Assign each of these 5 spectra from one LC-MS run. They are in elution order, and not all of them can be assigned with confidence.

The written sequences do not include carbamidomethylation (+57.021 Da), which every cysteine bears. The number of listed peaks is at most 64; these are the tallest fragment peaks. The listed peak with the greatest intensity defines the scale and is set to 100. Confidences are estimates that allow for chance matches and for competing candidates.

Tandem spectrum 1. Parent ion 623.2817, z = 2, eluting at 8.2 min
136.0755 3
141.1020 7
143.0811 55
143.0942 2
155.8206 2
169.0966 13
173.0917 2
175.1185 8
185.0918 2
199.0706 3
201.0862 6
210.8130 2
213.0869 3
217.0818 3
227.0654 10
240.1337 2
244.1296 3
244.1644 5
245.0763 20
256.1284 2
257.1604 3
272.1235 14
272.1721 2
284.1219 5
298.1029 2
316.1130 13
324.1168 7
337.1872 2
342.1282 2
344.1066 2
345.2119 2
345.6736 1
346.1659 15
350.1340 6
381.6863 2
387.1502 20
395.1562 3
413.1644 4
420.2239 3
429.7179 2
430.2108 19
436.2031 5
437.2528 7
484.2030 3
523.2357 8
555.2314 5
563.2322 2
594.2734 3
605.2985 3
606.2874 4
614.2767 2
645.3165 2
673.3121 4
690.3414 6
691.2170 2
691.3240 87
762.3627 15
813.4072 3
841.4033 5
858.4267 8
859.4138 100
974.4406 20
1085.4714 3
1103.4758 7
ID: AAEDPAPASSSS(fo)K [0.65]; AAEDPAPASSS(fo)SK [0.10]; AAEDPAPASS(fo)SSK [0.10]
Localization is not certain.
Neutral mass: 1244.549 Da
Fragment annotation for the first candidate:
136.0755 3 = unknown
141.1020 7 = internal PA-CO
143.0811 55 = b2
143.0942 2 = unknown
155.8206 2 = unknown
169.0966 13 = internal PA
173.0917 2 = internal AE-CO
175.1185 8 = unknown
185.0918 2 = internal DP-CO
199.0706 3 = unknown
201.0862 6 = internal AE
210.8130 2 = unknown
213.0869 3 = internal DP
217.0818 3 = internal ED-CO
227.0654 10 = internal ED-H2O
240.1337 2 = internal APA
244.1296 3 = a3
244.1644 5 = unknown
245.0763 20 = internal ED
256.1284 2 = internal PAS
257.1604 3 = unknown
272.1235 14 = b3
272.1721 2 = unknown
284.1219 5 = internal DPA
298.1029 2 = internal AED-H2O
316.1130 13 = internal AED
324.1168 7 = internal EDP-H2O
337.1872 2 = internal PAPA
342.1282 2 = internal EDP
344.1066 2 = unknown
345.2119 2 = unknown
345.6736 1 = unknown
346.1659 15 = y7++
350.1340 6 = unknown
381.6863 2 = y8++
387.1502 20 = b4
395.1562 3 = unknown
413.1644 4 = internal AEDP
420.2239 3 = unknown
429.7179 2 = unknown
430.2108 19 = y9++
436.2031 5 = y4
437.2528 7 = unknown
484.2030 3 = b5
523.2357 8 = y5
555.2314 5 = unknown
563.2322 2 = unknown
594.2734 3 = y6
605.2985 3 = unknown
606.2874 4 = unknown
614.2767 2 = precursor-H2O++
645.3165 2 = unknown
673.3121 4 = y7-H2O
690.3414 6 = unknown
691.2170 2 = unknown
691.3240 87 = y7
762.3627 15 = y8
813.4072 3 = unknown
841.4033 5 = y9-H2O
858.4267 8 = unknown
859.4138 100 = y9
974.4406 20 = y10
1085.4714 3 = y11-H2O
1103.4758 7 = y11

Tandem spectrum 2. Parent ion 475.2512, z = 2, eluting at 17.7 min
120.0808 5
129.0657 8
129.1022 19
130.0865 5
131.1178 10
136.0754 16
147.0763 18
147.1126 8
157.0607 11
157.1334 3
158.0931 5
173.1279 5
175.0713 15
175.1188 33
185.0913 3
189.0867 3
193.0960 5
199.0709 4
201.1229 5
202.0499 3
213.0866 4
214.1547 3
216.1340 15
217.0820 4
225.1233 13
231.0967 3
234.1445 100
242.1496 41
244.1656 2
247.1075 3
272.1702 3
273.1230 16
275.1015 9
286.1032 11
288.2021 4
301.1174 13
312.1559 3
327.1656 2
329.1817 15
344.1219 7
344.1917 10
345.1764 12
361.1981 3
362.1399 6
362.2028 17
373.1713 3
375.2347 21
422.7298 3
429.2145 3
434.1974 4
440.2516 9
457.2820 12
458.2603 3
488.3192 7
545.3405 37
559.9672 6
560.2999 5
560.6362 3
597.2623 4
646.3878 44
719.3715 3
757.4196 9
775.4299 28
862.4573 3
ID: SSETGLSIR [0.99]
Theoretical neutral mass: 948.4876 Da
Backbone bonds with an ion: 8 of 8
Neutral mass: 948.488 Da
Specificity: one end was not made by the enzyme
Fragment annotation:
120.0808 5 = unknown
129.0657 8 = unknown
129.1022 19 = unknown
130.0865 5 = unknown
131.1178 10 = unknown
136.0754 16 = unknown
147.0763 18 = a2
147.1126 8 = unknown
157.0607 11 = b2-H2O
157.1334 3 = unknown
158.0931 5 = y1-NH3
173.1279 5 = unknown
175.0713 15 = b2
175.1188 33 = y1
185.0913 3 = unknown
189.0867 3 = unknown
193.0960 5 = unknown
199.0709 4 = unknown
201.1229 5 = unknown
202.0499 3 = unknown
213.0866 4 = unknown
214.1547 3 = unknown
216.1340 15 = unknown
217.0820 4 = unknown
225.1233 13 = unknown
231.0967 3 = unknown
234.1445 100 = unknown
242.1496 41 = unknown
244.1656 2 = unknown
247.1075 3 = unknown
272.1702 3 = unknown
273.1230 16 = unknown
275.1015 9 = unknown
286.1032 11 = b3-H2O
288.2021 4 = y2
301.1174 13 = unknown
312.1559 3 = unknown
327.1656 2 = unknown
329.1817 15 = unknown
344.1219 7 = unknown
344.1917 10 = unknown
345.1764 12 = unknown
361.1981 3 = unknown
362.1399 6 = unknown
362.2028 17 = unknown
373.1713 3 = unknown
375.2347 21 = y3
422.7298 3 = y8-H2O++
429.2145 3 = unknown
434.1974 4 = unknown
440.2516 9 = unknown
457.2820 12 = unknown
458.2603 3 = unknown
488.3192 7 = y4
545.3405 37 = y5
559.9672 6 = unknown
560.2999 5 = unknown
560.6362 3 = unknown
597.2623 4 = unknown
646.3878 44 = y6
719.3715 3 = unknown
757.4196 9 = y7-H2O
775.4299 28 = y7
862.4573 3 = y8

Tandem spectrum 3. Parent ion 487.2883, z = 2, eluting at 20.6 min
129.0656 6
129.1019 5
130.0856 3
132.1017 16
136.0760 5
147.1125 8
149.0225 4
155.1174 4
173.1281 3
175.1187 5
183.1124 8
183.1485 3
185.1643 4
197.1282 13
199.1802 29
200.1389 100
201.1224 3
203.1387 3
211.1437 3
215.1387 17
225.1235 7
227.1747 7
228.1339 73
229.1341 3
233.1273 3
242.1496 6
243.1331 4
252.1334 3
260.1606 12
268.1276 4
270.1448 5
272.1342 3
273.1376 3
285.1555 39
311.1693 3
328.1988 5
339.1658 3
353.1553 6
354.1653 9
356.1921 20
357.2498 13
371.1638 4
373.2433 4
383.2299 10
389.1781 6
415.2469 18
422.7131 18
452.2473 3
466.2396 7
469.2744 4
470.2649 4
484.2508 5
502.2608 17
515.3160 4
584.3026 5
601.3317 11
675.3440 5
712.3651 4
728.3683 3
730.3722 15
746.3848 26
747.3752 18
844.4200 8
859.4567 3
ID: LIACGTPLK at M+1 [0.85]; another sequence or form [0.15]
Theoretical neutral mass: 971.5474 Da
Backbone bonds with an ion: 6 of 8
Neutral mass: 972.562 Da (M+1 peak)
Fragment annotation:
129.0656 6 = unknown
129.1019 5 = y1-H2O
130.0856 3 = y1-NH3
132.1017 16 = unknown
136.0760 5 = unknown
147.1125 8 = y1
149.0225 4 = unknown
155.1174 4 = unknown
173.1281 3 = unknown
175.1187 5 = unknown
183.1124 8 = unknown
183.1485 3 = unknown
185.1643 4 = unknown
197.1282 13 = unknown
199.1802 29 = a2
200.1389 100 = unknown
201.1224 3 = unknown
203.1387 3 = unknown
211.1437 3 = unknown
215.1387 17 = unknown
225.1235 7 = unknown
227.1747 7 = b2
228.1339 73 = unknown
229.1341 3 = unknown
233.1273 3 = unknown
242.1496 6 = unknown
243.1331 4 = unknown
252.1334 3 = unknown
260.1606 12 = unknown
268.1276 4 = unknown
270.1448 5 = unknown
272.1342 3 = unknown
273.1376 3 = unknown
285.1555 39 = unknown
311.1693 3 = unknown
328.1988 5 = unknown
339.1658 3 = unknown
353.1553 6 = unknown
354.1653 9 = unknown
356.1921 20 = unknown
357.2498 13 = y3
371.1638 4 = unknown
373.2433 4 = unknown
383.2299 10 = unknown
389.1781 6 = unknown
415.2469 18 = unknown
422.7131 18 = unknown
452.2473 3 = unknown
466.2396 7 = unknown
469.2744 4 = unknown
470.2649 4 = unknown
484.2508 5 = unknown
502.2608 17 = unknown
515.3160 4 = y5
584.3026 5 = unknown
601.3317 11 = unknown
675.3440 5 = y6
712.3651 4 = unknown
728.3683 3 = y7-H2O
730.3722 15 = unknown
746.3848 26 = y7
747.3752 18 = unknown
844.4200 8 = unknown
859.4567 3 = y8

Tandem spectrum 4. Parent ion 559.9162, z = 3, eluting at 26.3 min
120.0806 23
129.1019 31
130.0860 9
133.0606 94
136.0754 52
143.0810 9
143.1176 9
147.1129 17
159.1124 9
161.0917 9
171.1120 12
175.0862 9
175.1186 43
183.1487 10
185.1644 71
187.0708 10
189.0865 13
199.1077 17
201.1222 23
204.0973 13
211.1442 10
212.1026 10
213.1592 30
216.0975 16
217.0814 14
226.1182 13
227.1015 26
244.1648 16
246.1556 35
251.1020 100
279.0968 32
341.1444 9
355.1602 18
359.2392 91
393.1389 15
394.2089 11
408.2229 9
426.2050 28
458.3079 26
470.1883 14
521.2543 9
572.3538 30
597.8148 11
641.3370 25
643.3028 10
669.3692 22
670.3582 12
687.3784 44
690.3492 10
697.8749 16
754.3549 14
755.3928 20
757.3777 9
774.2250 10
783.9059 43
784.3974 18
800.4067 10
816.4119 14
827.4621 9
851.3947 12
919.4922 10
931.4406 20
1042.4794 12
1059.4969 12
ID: DYNPEQN(deam)EDNVLAR [0.98]
Theoretical neutral mass: 1676.7278 Da
Backbone bonds with an ion: 11 of 13
Neutral mass: 1676.727 Da
Fragment annotation:
120.0806 23 = unknown
129.1019 31 = unknown
130.0860 9 = unknown
133.0606 94 = unknown
136.0754 52 = Y immonium
143.0810 9 = unknown
143.1176 9 = unknown
147.1129 17 = unknown
159.1124 9 = unknown
161.0917 9 = unknown
171.1120 12 = unknown
175.0862 9 = unknown
175.1186 43 = y1
183.1487 10 = unknown
185.1644 71 = internal VL-CO
187.0708 10 = unknown
189.0865 13 = unknown
199.1077 17 = internal PE-CO
201.1222 23 = unknown
204.0973 13 = unknown
211.1442 10 = unknown
212.1026 10 = internal NP
213.1592 30 = internal VL
216.0975 16 = unknown
217.0814 14 = unknown
226.1182 13 = unknown
227.1015 26 = internal PE
244.1648 16 = unknown
246.1556 35 = y2
251.1020 100 = a2
279.0968 32 = b2
341.1444 9 = internal NPE
355.1602 18 = internal PEQ
359.2392 91 = y3
393.1389 15 = b3
394.2089 11 = unknown
408.2229 9 = unknown
426.2050 28 = unknown
458.3079 26 = y4
470.1883 14 = internal PEQN(deam)
521.2543 9 = y9-H2O++
572.3538 30 = y5
597.8148 11 = unknown
641.3370 25 = unknown
643.3028 10 = y11++
669.3692 22 = y6-H2O
670.3582 12 = unknown
687.3784 44 = y6
690.3492 10 = unknown
697.8749 16 = unknown
754.3549 14 = unknown
755.3928 20 = unknown
757.3777 9 = unknown
774.2250 10 = unknown
783.9059 43 = unknown
784.3974 18 = unknown
800.4067 10 = unknown
816.4119 14 = y7
827.4621 9 = unknown
851.3947 12 = unknown
919.4922 10 = unknown
931.4406 20 = y8
1042.4794 12 = y9-NH3
1059.4969 12 = y9

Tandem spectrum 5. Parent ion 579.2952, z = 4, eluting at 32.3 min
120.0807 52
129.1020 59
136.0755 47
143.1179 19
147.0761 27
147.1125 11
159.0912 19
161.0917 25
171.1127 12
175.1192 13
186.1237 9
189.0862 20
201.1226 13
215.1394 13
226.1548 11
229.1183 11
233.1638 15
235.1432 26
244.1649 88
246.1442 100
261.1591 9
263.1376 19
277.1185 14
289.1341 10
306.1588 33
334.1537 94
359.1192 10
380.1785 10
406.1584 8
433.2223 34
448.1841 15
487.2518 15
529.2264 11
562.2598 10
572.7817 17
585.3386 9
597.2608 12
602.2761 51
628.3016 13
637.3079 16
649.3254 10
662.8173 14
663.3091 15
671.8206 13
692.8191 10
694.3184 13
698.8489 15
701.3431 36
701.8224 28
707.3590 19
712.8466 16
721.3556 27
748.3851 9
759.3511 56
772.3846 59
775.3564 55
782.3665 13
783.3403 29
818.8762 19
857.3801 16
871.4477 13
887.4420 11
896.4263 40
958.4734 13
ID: KESYWYKNVGSVVAVDQDPK at M+2 [0.99]
Theoretical neutral mass: 2311.1485 Da
Backbone bonds with an ion: 11 of 19
Neutral mass: 2313.152 Da (M+2 peak)
Fragment annotation:
120.0807 52 = unknown
129.1020 59 = y1-H2O
136.0755 47 = Y immonium
143.1179 19 = unknown
147.0761 27 = unknown
147.1125 11 = y1
159.0912 19 = W immonium
161.0917 25 = unknown
171.1127 12 = unknown
175.1192 13 = unknown
186.1237 9 = unknown
189.0862 20 = unknown
201.1226 13 = unknown
215.1394 13 = unknown
226.1548 11 = y2-H2O
229.1183 11 = unknown
233.1638 15 = unknown
235.1432 26 = unknown
244.1649 88 = y2
246.1442 100 = unknown
261.1591 9 = unknown
263.1376 19 = unknown
277.1185 14 = unknown
289.1341 10 = unknown
306.1588 33 = unknown
334.1537 94 = unknown
359.1192 10 = internal DQD
380.1785 10 = unknown
406.1584 8 = unknown
433.2223 34 = unknown
448.1841 15 = unknown
487.2518 15 = y4
529.2264 11 = unknown
562.2598 10 = unknown
572.7817 17 = unknown
585.3386 9 = unknown
597.2608 12 = unknown
602.2761 51 = y5
628.3016 13 = b10++
637.3079 16 = unknown
649.3254 10 = unknown
662.8173 14 = b11-H2O++
663.3091 15 = b11-NH3++
671.8206 13 = b11++
692.8191 10 = unknown
694.3184 13 = b5
698.8489 15 = unknown
701.3431 36 = y6
701.8224 28 = unknown
707.3590 19 = unknown
712.8466 16 = b12-NH3++
721.3556 27 = b12++
748.3851 9 = unknown
759.3511 56 = unknown
772.3846 59 = y7
775.3564 55 = unknown
782.3665 13 = unknown
783.3403 29 = unknown
818.8762 19 = unknown
857.3801 16 = b6
871.4477 13 = y8
887.4420 11 = unknown
896.4263 40 = unknown
958.4734 13 = unknown

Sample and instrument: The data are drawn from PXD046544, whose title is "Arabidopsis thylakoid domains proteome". Sampled organism(s): Arabidopsis thaliana. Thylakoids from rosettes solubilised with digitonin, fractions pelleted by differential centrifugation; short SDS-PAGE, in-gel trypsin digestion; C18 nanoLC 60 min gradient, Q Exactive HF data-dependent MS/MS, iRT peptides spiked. The sample: strain: Col-0; genotype: wild type; material: thylakoid stroma lamellae fraction. The proteins underwent trypsin digestion. The technique used to fragment the peptides was HCD.